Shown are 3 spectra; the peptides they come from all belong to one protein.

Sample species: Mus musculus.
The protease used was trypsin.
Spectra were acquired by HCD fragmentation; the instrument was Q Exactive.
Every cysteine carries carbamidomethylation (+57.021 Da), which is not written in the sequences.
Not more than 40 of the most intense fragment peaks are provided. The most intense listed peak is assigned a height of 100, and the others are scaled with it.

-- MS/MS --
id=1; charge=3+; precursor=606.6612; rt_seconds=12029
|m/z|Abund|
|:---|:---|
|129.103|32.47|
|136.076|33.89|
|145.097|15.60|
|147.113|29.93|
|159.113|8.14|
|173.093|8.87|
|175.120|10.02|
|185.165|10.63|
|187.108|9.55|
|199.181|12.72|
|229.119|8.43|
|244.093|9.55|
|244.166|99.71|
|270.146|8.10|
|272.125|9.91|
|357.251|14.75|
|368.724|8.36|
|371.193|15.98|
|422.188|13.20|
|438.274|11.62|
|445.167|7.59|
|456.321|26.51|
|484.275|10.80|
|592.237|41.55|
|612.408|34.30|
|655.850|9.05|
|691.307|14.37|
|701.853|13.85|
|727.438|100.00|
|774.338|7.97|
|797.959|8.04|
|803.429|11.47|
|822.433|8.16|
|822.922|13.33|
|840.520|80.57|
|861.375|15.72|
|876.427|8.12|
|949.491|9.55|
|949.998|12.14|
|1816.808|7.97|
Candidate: NSDQFVTSVLDGVVLPK
Estimated probability: 99%
Also possible: none close
Labelled peaks: 727.438: y7, 244.166: y2, 840.520: y8, 592.237: b5, 612.408: y6, 129.103: y1-18, 147.113: y1, 456.321: y4, 371.193: int(DGVV), 861.375: b8-18, 357.251: y3, 691.307: b6, 272.125: int(DGV), 244.093: int(DQ), 187.108: int(SV), 229.119: int(LD), 159.113: int(SV-28), 774.338: b7-18, 445.167: b4

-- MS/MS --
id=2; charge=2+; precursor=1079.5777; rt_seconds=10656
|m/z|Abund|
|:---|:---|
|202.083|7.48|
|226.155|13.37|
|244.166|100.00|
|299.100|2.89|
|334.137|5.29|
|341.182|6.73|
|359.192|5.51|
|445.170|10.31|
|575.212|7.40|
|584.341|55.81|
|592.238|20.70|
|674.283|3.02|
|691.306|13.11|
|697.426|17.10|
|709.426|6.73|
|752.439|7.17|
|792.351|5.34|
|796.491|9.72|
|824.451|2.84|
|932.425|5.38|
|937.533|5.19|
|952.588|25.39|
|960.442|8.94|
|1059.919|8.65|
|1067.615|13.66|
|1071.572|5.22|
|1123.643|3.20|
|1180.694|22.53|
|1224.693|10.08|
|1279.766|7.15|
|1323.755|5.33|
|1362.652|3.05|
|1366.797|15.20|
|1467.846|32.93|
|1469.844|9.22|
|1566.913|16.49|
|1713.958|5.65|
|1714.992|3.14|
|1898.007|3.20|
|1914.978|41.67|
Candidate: NSDQFVTSVLDGVVLPKDPK
Estimated probability: 99%
Also possible: none close
Labelled peaks: 244.166: y2, 584.341: y5, 1914.978: b18, 1467.846: y14, 952.588: y9, 1180.694: y11, 592.238: b5, 697.426: y6, 1566.913: y15, 1366.797: y13, 1067.615: y10, 226.155: y2-18, 691.306: b6, 445.170: b4, 796.491: y7, 960.442: b9-18, 202.083: b2, 575.212: b5-17, 1279.766: y12, 341.182: y3-18, 359.192: y3, 792.351: b7, 1362.652: b13, 674.283: b6-17, 299.100: b3-18

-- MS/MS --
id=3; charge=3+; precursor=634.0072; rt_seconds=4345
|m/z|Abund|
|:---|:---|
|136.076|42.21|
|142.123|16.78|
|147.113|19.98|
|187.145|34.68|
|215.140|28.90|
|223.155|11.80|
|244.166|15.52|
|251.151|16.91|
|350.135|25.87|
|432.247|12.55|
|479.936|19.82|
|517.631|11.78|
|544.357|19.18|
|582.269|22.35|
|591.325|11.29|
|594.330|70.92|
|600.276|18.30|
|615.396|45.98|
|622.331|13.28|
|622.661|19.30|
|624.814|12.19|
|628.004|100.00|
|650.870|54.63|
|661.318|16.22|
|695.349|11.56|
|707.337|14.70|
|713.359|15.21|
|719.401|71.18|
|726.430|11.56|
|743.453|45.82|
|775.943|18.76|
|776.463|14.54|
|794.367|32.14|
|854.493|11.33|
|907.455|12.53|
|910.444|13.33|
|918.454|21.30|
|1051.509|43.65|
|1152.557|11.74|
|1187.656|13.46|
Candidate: EGYLHIGGTTQQAQRLK
Estimated probability: 99%
Also possible: none close
Labelled peaks: 628.004: precursor-18(3+), 719.401: y13(2+), 594.330: y11(2+), 650.870: y12(2+), 615.396: y5, 743.453: y6, 136.076: Y immonium, 350.135: b3, 582.269: b5-18, 147.113: y1, 544.357: y4, 775.943: y14(2+), 600.276: b5, 251.151: int(LH), 713.359: b6, 1187.656: y11, 910.444: b9-18, 223.155: int(LH-28), 517.631: y14(3+), 726.430: y6-17, 695.349: b6-18, 854.493: y7-17

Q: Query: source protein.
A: Carboxylesterase 1F (Ces1f, Q91WU0).

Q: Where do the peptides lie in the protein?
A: NSDQFVTSVLDGVVLPK (313-329), NSDQFVTSVLDGVVLPKDPK (313-332), EGYLHIGGTTQQAQRLK (522-538).

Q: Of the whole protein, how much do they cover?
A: The sequence coverage is 37 of 561 residues, equal to 7%.